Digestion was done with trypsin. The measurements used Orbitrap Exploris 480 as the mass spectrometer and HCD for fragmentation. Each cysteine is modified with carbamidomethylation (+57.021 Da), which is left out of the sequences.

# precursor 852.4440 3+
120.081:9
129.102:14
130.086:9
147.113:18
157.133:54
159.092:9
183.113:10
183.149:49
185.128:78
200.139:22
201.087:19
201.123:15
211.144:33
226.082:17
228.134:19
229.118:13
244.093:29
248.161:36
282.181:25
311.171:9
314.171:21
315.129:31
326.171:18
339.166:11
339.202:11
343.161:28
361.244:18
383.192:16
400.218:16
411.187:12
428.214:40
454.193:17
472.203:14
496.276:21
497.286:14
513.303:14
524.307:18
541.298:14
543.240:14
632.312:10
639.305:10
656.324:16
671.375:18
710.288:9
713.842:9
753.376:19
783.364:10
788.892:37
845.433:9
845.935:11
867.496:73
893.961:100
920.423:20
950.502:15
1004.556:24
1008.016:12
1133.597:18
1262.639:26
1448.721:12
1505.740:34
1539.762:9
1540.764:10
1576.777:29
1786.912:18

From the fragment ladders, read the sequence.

Precursor m/z 852.4440, charge 3+, neutral mass 2554.310 Da.

y ions read from the C-terminal end; the starting point is water plus a proton (19.018):
y1 147.113: +128.095 = K
y2 248.161: +101.048 = T
y3 361.244: +113.083 = L/I
y4 524.307: +163.063 = Y
y5 671.375: +147.068 = F
y7 867.496: +196.121 = perhaps P + V (order unknown)
y8 1004.556: +137.060 = H
y9 1133.597: +129.041 = E
y10 1262.639: +129.042 = E
y11 1448.721: +186.082 = W
y12 1505.740: +57.019 = G
y13 1576.777: +71.037 = A
y15 1786.912: +210.135 = perhaps L/I + P (order unknown)
Last y ion to whole peptide (MH+): 768.41 = an open gap

b ladder as read from the N-terminus, with a proton (1.007) as the base:
b2 185.128: +184.121 = perhaps A + L/I (order unknown)
b3 314.171: +129.043 = E
b4 428.214: +114.043 = N
b5 541.298: +113.084 = L/I
b6 656.324: +115.026 = D

Joining the ladders at b 656.324 and y 1786.912: 113.09 = L/I

Sequence with mass gaps: {184.121}ENLDL{210.135}AGWEEH{196.121}FYLTK. L stands for leucine or isoleucine, which have the same mass.

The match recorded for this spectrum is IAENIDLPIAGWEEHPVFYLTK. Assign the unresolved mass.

IA weighs 184.121, for the gap of 184.121.
PI weighs 210.137, for the gap of 210.135.
PV weighs 196.121, for the gap of 196.121.
Its calculated mass is 2554.311 Da, and the precursor gives 2554.310.

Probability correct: 0.99
Peak identities:
147.113	y1 +K
248.161	y2 +T
361.244	y3 +L
524.307	y4 +Y
671.375	y5 +F
867.496	y7 +PV
1004.556	y8 +H
1133.597	y9 +E
1262.639	y10 +E
1448.721	y11 +W
1505.740	y12 +G
753.376	y12++
1576.777	y13 +A
788.892	y13++
845.433	y14++ +I
1786.912	y15 +P
893.961	y15++
950.502	y16++ +L
1008.016	y17++ +D
185.128	b2 +IA
314.171	b3 +E
428.214	b4 +N
541.298	b5 +I
656.324	b6 +D
129.102	y1-H2O
130.086	y1-NH3
411.187	b4-NH3
157.133	a2
400.218	a4
513.303	a5
183.149	int. LP-CO
200.139	int. NI-CO
201.087	int. AE
201.123	int. ID-CO
211.144	int. LP
226.082	int. EN-H2O
228.134	int. NI
229.118	int. ID
244.093	int. EN
282.181	int. PIA
315.129	int. AEN
326.171	int. DLP
339.202	int. PIAG
343.161	int. NID
472.203	int. ENID
120.081	imm F
159.092	imm W
845.935	y14++ iso1